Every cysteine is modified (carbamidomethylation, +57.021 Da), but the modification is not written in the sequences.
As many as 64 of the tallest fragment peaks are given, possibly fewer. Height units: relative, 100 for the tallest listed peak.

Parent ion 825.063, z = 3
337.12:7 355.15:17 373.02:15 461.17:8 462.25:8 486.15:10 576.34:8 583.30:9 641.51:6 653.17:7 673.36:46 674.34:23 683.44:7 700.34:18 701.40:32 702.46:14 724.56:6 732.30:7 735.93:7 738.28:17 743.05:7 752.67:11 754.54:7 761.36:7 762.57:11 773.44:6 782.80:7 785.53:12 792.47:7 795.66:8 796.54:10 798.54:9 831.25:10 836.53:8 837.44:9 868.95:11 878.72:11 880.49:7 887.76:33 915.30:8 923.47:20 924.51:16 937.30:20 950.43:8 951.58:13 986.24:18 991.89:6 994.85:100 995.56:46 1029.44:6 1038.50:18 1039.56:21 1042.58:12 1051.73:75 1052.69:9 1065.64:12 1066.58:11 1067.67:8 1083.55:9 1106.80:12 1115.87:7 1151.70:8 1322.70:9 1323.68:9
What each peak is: y4 461.17 | y6 673.36 | y6^2 337.12 | y7 836.53 | y8 923.47 | y9 1038.50 | y10 1151.70 | y13^2 762.57 | y14^2 831.25 | y15^2 887.76 | y16^2 937.30 | y17^2 994.85 | y18^3 701.40 | b3 373.02 | b4 486.15 | b6 700.34 | b8 950.43 | b11 1322.70 | b3-H2O 355.15 | b5-H2O 583.30 | y6 isotope 674.34 | b11 isotope 1323.68
Suggested sequence: (fo)-ESQIDVLHQDELDSYPDSVKK
Posterior probability: 70%
Close rivals: ES(fo)QIDVLHQDELDSYPDSVKK - 15%
Species: Mus musculus

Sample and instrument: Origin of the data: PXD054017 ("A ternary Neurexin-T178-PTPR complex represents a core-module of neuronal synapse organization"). The study's record names Mus musculus and Rattus norvegicus. Recorded for this sample: material: brain membrane fraction; treatment: affinity purification with anti-NRX1-3; method: Orbitrap Elite, CID top10. The protease here was trypsin. Which fragmentation method? CID. Fragment tolerance: 0.5 m/z.